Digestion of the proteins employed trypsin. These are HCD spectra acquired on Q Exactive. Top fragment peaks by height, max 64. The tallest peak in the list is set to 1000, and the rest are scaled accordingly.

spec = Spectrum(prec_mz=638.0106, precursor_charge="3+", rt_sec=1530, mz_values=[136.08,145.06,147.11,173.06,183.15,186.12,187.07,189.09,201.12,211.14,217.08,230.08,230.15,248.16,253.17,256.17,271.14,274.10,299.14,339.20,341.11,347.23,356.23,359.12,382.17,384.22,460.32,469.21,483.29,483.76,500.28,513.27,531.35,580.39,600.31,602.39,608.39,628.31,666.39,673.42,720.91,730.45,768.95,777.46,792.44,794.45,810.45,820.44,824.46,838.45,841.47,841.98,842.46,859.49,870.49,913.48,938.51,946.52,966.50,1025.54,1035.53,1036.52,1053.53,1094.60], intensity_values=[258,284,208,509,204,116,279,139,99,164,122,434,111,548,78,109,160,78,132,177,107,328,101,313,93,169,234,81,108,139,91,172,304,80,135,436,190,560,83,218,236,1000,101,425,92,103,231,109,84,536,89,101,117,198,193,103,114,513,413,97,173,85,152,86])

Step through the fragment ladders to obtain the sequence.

For the precursor at m/z 638.0106 in charge state 3+, the neutral mass is 1911.010 Da.

Beginning at water plus a proton (19.018), read the y ions from the C-terminus:
y1 147.11: +128.09 = K
y2 248.16: +101.05 = T
y3 347.23: +99.07 = V
y4 460.32: +113.09 = L/I
y5 531.35: +71.03 = A
y6 602.39: +71.04 = A
y7 673.42: +71.03 = A
y8 730.45: +57.03 = G
y9 859.49: +129.04 = E
y10 946.52: +87.03 = S
Whole peptide (MH+) minus the last y ion: 965.50 = unidentified residues

Take a proton (1.007) as the start and read the b series from the N-terminus:
b2 173.06: +172.05 = a gap consistent with D + G
b3 230.08: +57.02 = G
b4 359.12: +129.04 = E
b6 628.31: +269.19 = a gap consistent with L/I + R
b8 838.45: +210.14 = a gap consistent with L/I + P
b9 966.50: +128.05 = Q
b10 1053.53: +87.03 = S

Sequence with mass gaps: [172.05 Da]GE[269.19 Da][210.14 Da]QSEGAAALVTK. L is written for L/I.

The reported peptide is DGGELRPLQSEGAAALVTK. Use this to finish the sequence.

DG weighs 172.048, for the gap of 172.05.
LR weighs 269.185, for the gap of 269.19.
PL weighs 210.137, for the gap of 210.14.
Whole peptide: calculated 1911.006 Da, measured 1911.010.

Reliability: 99%
Assigned peaks: a2 145.06; y1 147.11; b2 173.06; int. PL-CO 183.15; int. GE 187.07; int. SE-CO 189.09; int. VT 201.12; int. PL 211.14; int. SE 217.08; b3 230.08; y2-H2O 230.15; y2 248.16; int. AAL 256.17; int. GAAA 271.14; int. SEG 274.10; int. PLQ 339.20; b4-H2O 341.11; y3 347.23; b4 359.12; y4 460.32; b9(2+) 483.76; y5 531.35; y6 602.39; b6 628.31; y7 673.42; y14(2+) 720.91; y8 730.45; y15-NH3(2+) 768.95; y15(2+) 777.46; a8 810.45; b8-H2O 820.44; b8 838.45; y16(2+) 841.98; y9-NH3 842.46; y9 859.49; y17(2+) 870.49; a9 938.51; y10 946.52; b9 966.50; a10 1025.54; b10-H2O 1035.53; b10-NH3 1036.52; b10 1053.53